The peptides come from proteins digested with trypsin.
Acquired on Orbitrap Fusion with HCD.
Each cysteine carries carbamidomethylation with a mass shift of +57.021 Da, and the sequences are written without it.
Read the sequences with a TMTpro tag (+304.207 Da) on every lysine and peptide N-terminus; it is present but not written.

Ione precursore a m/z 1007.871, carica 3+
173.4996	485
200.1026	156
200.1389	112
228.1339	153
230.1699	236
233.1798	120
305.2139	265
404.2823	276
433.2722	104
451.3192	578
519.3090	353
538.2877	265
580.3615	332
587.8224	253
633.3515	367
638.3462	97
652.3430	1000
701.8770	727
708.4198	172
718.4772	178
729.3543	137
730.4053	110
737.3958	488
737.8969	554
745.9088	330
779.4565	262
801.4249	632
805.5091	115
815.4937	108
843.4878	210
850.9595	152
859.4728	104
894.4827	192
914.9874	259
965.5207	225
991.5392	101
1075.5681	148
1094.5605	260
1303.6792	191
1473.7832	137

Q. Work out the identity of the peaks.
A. y1 at 451.32, y2 at 580.36, y3 at 708.42, y4 at 779.46, y5 at 894.48, y6 at 965.52, y7 at 1094.56, b6 at 1075.57, b6²⁺ at 538.29, b7²⁺ at 587.82, b8 at 1303.68, b8²⁺ at 652.34, b9²⁺ at 701.88, b10 at 1473.78, b10²⁺ at 737.40, b11²⁺ at 801.42, b12²⁺ at 850.96, b13²⁺ at 914.99, internal AQ at 200.10, internal QV-CO at 200.14, internal QV at 228.13, tag ion at 305.21, b10²⁺ iso1 at 737.90

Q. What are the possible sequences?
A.
1) RQEVEEVEVAQVQVEADAQEK (prob. 99%)

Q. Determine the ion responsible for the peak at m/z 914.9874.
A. That's b13²⁺ at m/z 914.9874, in other words the first 13 residues (RQEVEEVEVAQVQ), charge 2+.